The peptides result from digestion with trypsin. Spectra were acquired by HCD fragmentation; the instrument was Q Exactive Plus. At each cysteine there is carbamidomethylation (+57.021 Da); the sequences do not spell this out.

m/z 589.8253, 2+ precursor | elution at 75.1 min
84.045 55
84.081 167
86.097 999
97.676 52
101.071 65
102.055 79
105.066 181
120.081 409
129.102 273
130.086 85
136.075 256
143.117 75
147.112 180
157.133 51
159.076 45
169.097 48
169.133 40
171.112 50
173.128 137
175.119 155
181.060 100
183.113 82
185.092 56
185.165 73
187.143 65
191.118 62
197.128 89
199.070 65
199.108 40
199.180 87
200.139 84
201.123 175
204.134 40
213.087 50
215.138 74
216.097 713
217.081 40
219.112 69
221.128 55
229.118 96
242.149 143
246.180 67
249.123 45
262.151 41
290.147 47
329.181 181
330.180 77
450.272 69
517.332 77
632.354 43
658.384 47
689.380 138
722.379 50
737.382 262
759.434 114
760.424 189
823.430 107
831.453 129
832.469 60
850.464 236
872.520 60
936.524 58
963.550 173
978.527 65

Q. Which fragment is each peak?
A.
| m/z | ion |
|---|---|
| 86.097 | L/I immonium |
| 216.097 | b2 |
| 120.081 | F immonium |
| 129.102 | y1-H2O |
| 737.382 | y7 |
| 850.464 | y8 |
| 329.181 | b3 |
| 147.112 | y1 |
| 963.550 | y9 |
| 84.081 | K-NH3 immonium |
| 242.149 | internal QI |
| 130.086 | y1-NH3 |
| 143.117 | internal LG-CO |
| 450.272 | y4 |
| 246.180 | y2 |
| 101.071 | Q immonium |
| 199.070 | b2-NH3 |
| 84.045 | Q-NH3 immonium |
| 171.112 | internal LG |
| 159.076 | internal GT |

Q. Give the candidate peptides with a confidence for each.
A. SQILGTQ(+0.98)GFVK (good, 95%)

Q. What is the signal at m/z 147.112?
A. Peak at m/z 147.112, assigned y1: the last residue (K), charge 1+.